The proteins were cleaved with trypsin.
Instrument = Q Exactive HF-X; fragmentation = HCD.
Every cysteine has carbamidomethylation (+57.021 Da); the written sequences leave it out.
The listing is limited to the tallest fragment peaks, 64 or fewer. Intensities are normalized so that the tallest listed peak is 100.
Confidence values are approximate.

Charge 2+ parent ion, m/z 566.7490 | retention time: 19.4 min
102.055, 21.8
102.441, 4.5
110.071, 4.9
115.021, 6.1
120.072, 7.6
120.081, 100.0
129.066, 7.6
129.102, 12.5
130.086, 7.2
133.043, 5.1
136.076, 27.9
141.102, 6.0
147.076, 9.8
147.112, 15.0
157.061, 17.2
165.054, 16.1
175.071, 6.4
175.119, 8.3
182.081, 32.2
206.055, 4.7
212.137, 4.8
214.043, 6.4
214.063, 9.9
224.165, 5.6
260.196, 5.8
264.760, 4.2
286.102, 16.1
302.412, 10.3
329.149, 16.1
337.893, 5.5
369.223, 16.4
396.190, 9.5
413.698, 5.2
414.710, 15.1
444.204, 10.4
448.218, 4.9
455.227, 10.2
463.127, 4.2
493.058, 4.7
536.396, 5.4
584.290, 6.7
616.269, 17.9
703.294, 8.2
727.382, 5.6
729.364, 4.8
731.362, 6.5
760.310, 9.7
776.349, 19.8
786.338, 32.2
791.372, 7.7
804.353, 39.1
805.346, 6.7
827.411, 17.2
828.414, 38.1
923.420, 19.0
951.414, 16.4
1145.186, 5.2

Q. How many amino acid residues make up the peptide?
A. It has 9 residues.

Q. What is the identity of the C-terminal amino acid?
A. Tyrosine, written Y.

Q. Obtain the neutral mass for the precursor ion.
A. The expression (m/z − 1.00728) × 2 evaluates to 1131.483 Da.

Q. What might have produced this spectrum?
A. RQSEDSTFY
ID confidence: 98%

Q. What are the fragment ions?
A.
immonium F	120.081
b7	804.353
y1	182.081
b7-H2O	786.338
immonium Y	136.076
immonium E	102.055
a7	776.349
a8	923.420
b5	616.269
b8	951.414
y2	329.149
b6	703.294

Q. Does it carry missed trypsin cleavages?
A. Yes, 1; the enzyme did not cut after R1.

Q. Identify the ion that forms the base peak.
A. m/z 120.081 is labelled immonium F, which refers to the immonium ion of phenylalanine.

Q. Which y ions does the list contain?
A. y1 and y2.

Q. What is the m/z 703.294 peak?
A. Ion b6 is the peak at m/z 703.294: the first 6 residues (RQSEDS), charge 1+.